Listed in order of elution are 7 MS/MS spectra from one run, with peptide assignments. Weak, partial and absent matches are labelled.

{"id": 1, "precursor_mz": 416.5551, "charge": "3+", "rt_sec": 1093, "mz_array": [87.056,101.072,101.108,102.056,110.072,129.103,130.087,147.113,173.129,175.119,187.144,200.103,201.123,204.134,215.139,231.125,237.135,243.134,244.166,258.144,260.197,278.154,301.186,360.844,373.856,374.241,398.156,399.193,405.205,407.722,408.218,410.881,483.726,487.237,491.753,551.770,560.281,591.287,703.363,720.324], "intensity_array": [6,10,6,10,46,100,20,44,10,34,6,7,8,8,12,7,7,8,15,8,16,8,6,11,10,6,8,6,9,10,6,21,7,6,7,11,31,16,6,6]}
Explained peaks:
147.113: y1
374.241: y3
491.753: y8^2
560.281: y9^2
373.856: y9^3
129.103: y1-18
130.087: y1-17
258.144: y2-17
551.770: y9-17^2
101.108: a1
410.881: precursor-17^3
87.056: immonium N
101.072: immonium Q
102.056: immonium E
110.072: immonium H
Peptide call: KHDEINHVQK
Est. probability: 99%
Neutral mass: 1246.643 Da

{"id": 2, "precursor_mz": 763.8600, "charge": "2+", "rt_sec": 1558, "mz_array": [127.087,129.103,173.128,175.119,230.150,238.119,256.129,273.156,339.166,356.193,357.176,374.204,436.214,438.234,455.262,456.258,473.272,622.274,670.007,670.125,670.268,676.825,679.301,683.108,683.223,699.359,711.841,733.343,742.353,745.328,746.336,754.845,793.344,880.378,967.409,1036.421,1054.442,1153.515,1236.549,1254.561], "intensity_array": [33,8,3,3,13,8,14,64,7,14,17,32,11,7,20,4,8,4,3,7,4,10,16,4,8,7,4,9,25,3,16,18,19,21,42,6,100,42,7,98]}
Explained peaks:
175.119: y1
436.214: y4
622.274: y6
679.301: y7
793.344: y8
880.378: y9
967.409: y10
1054.442: y11
1153.515: y12
1254.561: y13
273.156: b2
374.204: b3
473.272: b4
1036.421: y11-18
1236.549: y13-18
256.129: b2-17
356.193: b3-18
357.176: b3-17
455.262: b4-18
754.845: precursor-18^2
230.150: internal-KT
Peptide call: (+43.01)-TKTVSSSNGGESSSR
Est. probability: 98%
Neutral mass: 1525.705 Da

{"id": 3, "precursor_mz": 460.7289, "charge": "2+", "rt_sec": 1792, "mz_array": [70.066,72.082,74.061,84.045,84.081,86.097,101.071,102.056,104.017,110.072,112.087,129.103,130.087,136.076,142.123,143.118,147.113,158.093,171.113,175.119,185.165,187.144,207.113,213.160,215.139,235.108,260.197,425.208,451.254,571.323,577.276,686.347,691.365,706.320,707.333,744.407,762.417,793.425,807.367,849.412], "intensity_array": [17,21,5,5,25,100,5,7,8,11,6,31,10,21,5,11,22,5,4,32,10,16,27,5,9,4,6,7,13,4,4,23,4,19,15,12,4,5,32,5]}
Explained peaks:
147.113: y1
577.276: y5
706.320: y6
807.367: y7
215.139: b2
129.103: y1-18
130.087: y1-17
187.144: a2
74.061: immonium T
84.081: immonium K-17
86.097: immonium L/I
Peptide call: ITQ(+0.98)NNAMK
Est. probability: 85%
Runners-up: AYDSHSLK, 10%
More than one peptide fits the precursor and some of the fragments.
Neutral mass: 919.443 Da

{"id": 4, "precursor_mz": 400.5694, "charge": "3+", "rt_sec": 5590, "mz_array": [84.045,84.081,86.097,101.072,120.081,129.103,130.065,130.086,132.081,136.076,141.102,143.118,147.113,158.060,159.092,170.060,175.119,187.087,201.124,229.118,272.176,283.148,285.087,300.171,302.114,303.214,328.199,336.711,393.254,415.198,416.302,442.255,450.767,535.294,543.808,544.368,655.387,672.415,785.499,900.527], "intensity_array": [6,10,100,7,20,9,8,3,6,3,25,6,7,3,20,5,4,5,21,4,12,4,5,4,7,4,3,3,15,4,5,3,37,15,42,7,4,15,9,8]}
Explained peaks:
147.113: y1
303.214: y2
416.302: y3
672.415: y5
336.711: y5^2
785.499: y6
393.254: y6^2
900.527: y7
450.767: y7^2
543.808: y8^2
300.171: b2
415.198: b3
129.103: y1-18
130.086: y1-17
655.387: y5-17
328.199: y5-17^2
442.255: y7-17^2
535.294: y8-17^2
272.176: a2
201.124: internal-DL-28
229.118: internal-DL
302.114: internal-WD
84.045: immonium Q-17
84.081: immonium K-17
86.097: immonium L/I
101.072: immonium Q
159.092: immonium W
Peptide call: LWDLQQLRK
Est. probability: 99%
Neutral mass: 1198.686 Da

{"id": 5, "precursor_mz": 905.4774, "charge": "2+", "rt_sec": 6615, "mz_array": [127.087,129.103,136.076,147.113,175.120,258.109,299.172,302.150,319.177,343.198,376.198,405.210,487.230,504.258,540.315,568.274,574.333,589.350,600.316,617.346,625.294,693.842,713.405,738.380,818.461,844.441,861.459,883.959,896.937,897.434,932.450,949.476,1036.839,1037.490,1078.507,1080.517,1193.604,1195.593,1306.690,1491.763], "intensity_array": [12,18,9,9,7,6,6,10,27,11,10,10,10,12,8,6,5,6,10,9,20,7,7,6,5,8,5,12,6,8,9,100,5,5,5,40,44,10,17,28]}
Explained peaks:
147.113: y1
405.210: y4
568.274: y5
625.294: y6
738.380: y7
949.476: y9
1080.517: y10
1193.604: y11
1306.690: y12
1491.763: y14
319.177: b2
376.198: b3
504.258: b4
617.346: b5
861.459: b7
129.103: y1-18
932.450: y9-17
302.150: b2-17
487.230: b4-17
600.316: b5-17
713.405: b6-17
844.441: b7-17
589.350: a5
299.172: internal-GQI
136.076: immonium Y
Peptide call: (+43.01)-FKGQILMPNIGYGSNK
Est. probability: 95%
Neutral mass: 1808.940 Da

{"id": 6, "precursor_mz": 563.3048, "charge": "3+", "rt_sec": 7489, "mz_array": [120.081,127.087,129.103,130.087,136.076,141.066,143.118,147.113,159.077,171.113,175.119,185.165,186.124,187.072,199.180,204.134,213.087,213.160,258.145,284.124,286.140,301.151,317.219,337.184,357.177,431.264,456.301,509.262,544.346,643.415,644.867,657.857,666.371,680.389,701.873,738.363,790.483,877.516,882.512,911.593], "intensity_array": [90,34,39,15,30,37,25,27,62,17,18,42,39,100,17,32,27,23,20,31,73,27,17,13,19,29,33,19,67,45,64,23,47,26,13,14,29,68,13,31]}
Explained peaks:
147.113: y1
204.134: y2
317.219: y3
431.264: y4
544.346: y5
643.415: y6
790.483: y7
877.516: y8
666.371: y12^2
187.072: b2
286.140: b3
357.177: b4
129.103: y1-18
130.087: y1-17
186.124: y2-18
657.857: y12-17^2
159.077: a2
258.145: a3
143.118: internal-VA-28
171.113: internal-VA
185.165: internal-VL-28
213.087: internal-PD
213.160: internal-VL
284.124: internal-APD
120.081: immonium F
Peptide call: GEVAPDAK(+43.01)SFVLNLGK
Est. probability: 80%
Runners-up: (+43.01)-GEVAPDAKSFVLNLGK, 15%
The site of the modification is ambiguous.
Neutral mass: 1686.893 Da

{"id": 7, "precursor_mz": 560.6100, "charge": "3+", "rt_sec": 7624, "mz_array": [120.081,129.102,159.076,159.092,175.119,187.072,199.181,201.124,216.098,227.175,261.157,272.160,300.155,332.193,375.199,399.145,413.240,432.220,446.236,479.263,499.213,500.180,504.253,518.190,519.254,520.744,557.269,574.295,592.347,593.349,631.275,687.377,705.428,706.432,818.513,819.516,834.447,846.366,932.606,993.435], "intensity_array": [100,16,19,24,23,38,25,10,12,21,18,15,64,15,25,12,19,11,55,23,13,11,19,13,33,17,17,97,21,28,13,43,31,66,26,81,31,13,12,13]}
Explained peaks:
175.119: y1
375.199: y3
446.236: y4
574.295: y5
687.377: y6
834.447: y7
518.190: b4
631.275: b5
846.366: b7
993.435: b8
557.269: y5-17
500.180: b4-18
120.081: immonium F
Peptide call: QMEQ(+0.98)ISQFLQAAER
Est. probability: 50%
Runners-up: Q(+0.98)MEQISQFLQAAER, 45%
The site of the modification is ambiguous.
Neutral mass: 1678.808 Da

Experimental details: Sample: Homo sapiens. Sample conditions: material: glioblastoma cell line cells. The fragments were produced by HCD.